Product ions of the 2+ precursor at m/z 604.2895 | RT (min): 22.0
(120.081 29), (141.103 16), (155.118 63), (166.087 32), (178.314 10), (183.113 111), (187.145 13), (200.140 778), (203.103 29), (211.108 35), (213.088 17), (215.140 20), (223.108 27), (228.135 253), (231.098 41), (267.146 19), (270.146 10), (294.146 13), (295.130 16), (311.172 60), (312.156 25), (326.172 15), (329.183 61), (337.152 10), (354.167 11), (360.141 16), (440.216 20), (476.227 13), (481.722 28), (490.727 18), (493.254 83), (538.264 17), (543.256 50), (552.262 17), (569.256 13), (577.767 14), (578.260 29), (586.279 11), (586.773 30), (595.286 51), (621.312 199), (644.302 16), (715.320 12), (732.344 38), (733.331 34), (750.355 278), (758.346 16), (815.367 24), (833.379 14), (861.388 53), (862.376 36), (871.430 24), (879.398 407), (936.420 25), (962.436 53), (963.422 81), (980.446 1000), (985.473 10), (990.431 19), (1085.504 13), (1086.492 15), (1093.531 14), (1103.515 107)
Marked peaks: 166.087 = y1; 223.108 = y2; 337.152 = y3; 493.254 = y4; 621.312 = y5; 750.355 = y6; 879.398 = y7; 980.446 = y8; 490.727 = y8 2+; 1093.531 = y9; 228.135 = b2; 329.183 = b3; 871.430 = b7; 985.473 = b8; 476.227 = y4-NH3; 732.344 = y6-H2O; 733.331 = y6-NH3; 861.388 = y7-H2O; 862.376 = y7-NH3; 962.436 = y8-H2O; 963.422 = y8-NH3; 481.722 = y8-H2O 2+; 538.264 = y9-H2O 2+; 211.108 = b2-NH3; 311.172 = b3-H2O; 312.156 = b3-NH3; 440.216 = b4-H2O; 569.256 = b5-H2O; 200.140 = a2; 595.286 = prec-H2O 2+; 187.145 = int LT-CO; 203.103 = int TE-CO; 213.088 = int TE-H2O; 215.140 = int LT; 231.098 = int TE; 360.141 = int TEE; 543.256 = int EEQR; 120.081 = immonium F
Best candidate: NLTEEQRNGF (prob. 99%)
Modifications: none; Elemental formula: C50H78N16O19; Error: +1.3 ppm; Explained intensity: 86%; Bonds covered: 9 of 9; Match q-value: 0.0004; Residues whose order the peaks leave open: none

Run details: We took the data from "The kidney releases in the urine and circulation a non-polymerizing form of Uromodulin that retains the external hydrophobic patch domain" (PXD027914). Source species: Homo sapiens. Sample details: method: Orbitrap Fusion Lumos, chymotrypsin digest, EThcD. Peptides were generated by digestion with chymotrypsin. Ions fragmented via HCD.